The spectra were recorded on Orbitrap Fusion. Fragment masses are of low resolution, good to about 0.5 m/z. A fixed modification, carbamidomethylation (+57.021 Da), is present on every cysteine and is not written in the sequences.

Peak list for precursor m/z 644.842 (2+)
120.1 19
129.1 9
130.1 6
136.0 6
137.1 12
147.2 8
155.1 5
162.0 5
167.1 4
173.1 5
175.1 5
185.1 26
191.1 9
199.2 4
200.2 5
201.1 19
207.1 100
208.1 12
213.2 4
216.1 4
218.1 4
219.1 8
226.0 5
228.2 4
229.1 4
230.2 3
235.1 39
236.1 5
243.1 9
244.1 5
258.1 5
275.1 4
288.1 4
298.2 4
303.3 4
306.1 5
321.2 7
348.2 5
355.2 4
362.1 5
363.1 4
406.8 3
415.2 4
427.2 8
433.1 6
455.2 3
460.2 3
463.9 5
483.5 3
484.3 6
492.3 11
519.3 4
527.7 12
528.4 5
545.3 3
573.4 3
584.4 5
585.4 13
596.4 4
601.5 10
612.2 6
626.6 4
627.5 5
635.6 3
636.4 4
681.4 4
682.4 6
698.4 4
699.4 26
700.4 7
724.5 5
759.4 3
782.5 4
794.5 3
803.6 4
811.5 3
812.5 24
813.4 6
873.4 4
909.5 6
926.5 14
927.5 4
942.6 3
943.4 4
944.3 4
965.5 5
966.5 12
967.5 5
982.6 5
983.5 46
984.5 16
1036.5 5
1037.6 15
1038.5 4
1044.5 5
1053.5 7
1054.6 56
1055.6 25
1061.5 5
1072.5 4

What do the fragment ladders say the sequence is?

A precursor at m/z 644.842 with charge 2+ means a neutral mass of 1287.669 Da.

Reading the y ions from the C-terminus, with water plus a proton (19.018) as the start:
y 185.1: +166.1 = an open gap
y 321.2: +136.1 = an open gap
y 484.3: +163.1 = Y
y 585.4: +101.1 = T
y 699.4: +114.0 = N
y 812.5: +113.1 = L/I
y 926.5: +114.0 = N
y 983.5: +57.0 = G
y 1054.6: +71.1 = A
End of the y ladder to MH+: 234.1 = a gap, perhaps A + Y, or F + S, or H + P, or M(+15.99) + S

The b ladder begins at 1.007 (a proton) and is read from the N-terminus:
b2 235.1: +234.1 = a gap, perhaps A + Y, or F + S, or H + P, or M(+15.99) + S
b3 306.1: +71.0 = A

Together the steps give [gap 234.1]AGNLNTY[gap 136.1][gap 166.1], with each open stretch written as its mass. L is written for L/I.

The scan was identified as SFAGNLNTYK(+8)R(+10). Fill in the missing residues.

234.1 = SF (calculated 234.100)
136.1 = K(+8) (calculated 136.109)
166.1 = R(+10) (calculated 166.109)
Its calculated mass is 1287.669 Da, and the precursor gives 1287.669.

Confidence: 0.99
Fragment matches: 207.1 is a2; 1054.6 is y9; 983.5 is y8; 235.1 is b2; 699.4 is y5; 185.1 is y1; 1055.6 is y9 iso1; 812.5 is y6; 120.1 is Imm-F; 984.5 is y8 iso1; 1037.6 is y9-NH3; 926.5 is y7; 585.4 is y4; 966.5 is y8-NH3; 527.7 is y9++; 492.3 is y8++; 601.5 is y10++; 321.2 is y2; 700.4 is y5 iso1; 813.4 is y6 iso1; 909.5 is y7-NH3; 484.3 is y3; 136.0 is Imm-Y; 306.1 is b3; 965.5 is y8-H2O; 967.5 is y8-NH3 iso1; 927.5 is y7 iso1; 167.1 is y1-H2O; 1038.5 is y9-NH3 iso1; 288.1 is b3-H2O; 681.4 is y5-H2O; 303.3 is y2-H2O; 460.2 is b5-NH3; 794.5 is y6-H2O